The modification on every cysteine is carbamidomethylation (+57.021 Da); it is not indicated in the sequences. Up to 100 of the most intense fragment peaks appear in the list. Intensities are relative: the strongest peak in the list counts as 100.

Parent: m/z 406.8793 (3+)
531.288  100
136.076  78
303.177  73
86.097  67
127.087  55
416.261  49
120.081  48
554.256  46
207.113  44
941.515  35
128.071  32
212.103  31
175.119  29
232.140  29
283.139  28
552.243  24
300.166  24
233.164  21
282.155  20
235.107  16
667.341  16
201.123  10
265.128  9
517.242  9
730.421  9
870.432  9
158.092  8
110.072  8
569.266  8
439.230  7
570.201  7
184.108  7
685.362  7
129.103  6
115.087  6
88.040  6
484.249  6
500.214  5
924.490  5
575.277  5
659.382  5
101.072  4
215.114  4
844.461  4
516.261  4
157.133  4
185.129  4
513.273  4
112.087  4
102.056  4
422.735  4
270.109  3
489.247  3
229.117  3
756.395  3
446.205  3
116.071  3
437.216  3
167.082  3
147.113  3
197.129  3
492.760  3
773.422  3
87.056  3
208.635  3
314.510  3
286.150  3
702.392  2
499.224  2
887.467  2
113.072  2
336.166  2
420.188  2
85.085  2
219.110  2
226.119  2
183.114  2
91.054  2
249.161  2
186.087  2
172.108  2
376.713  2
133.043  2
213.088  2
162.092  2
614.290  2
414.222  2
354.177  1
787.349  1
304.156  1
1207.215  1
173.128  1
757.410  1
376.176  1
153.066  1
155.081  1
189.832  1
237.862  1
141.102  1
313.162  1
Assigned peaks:
175.12 → y(1)
232.14 → y(2)
303.18 → y(3)
416.26 → y(4)
208.64 → y(4)^2+
531.29 → y(5)
702.39 → y(6)
773.42 → y(7)
887.47 → y(8)
492.76 → y(9)^2+
235.11 → b(2)
446.21 → b(4)
517.24 → b(5)
158.09 → y(1)-NH3
215.11 → y(2)-NH3
286.15 → y(3)-NH3
513.27 → y(5)-H2O
685.36 → y(6)-NH3
756.40 → y(7)-NH3
870.43 → y(8)-NH3
484.25 → y(9)-NH3^2+
499.22 → b(5)-H2O
500.21 → b(5)-NH3
207.11 → a(2)
489.25 → a(5)
157.13 → int. LA-CO
184.11 → int. PN-CO
185.13 → int. LA
186.09 → int. NA
201.12 → int. DL-CO
212.10 → int. PN
229.12 → int. DL
283.14 → int. APN
354.18 → int. APNA
569.27 → int. PNAK[+43.0058]D
86.10 → imm L/I
87.06 → imm N
88.04 → imm D
112.09 → imm R-NH3
136.08 → imm Y
Rank 1: YAPNAK[+43.0058]DLAGR
How sure: 90%
Runners-up: -
Modifications: carbamylation on K6 | Chemical formula: C52H83N17O17 | Monoisotopic mass: 1217.6153 Da | Error: +0.6 ppm | Share of listed intensity explained: 59% | Cleavages seen: 9 of 10 | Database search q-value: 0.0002

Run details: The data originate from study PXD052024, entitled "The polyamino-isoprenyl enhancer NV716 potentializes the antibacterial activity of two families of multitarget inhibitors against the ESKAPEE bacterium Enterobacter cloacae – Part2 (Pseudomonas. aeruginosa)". organism=Pseudomonas aeruginosa BWHPSA046. The sample: strain: PAO1; material: total cell lysate; extract: streptavidin enrichment of desthiobiotin-clicked proteins. Digestion protease: trypsin. MS/MS acquired on Q Exactive Plus. The software merged each recognised isotope cluster into one peak at charge 1.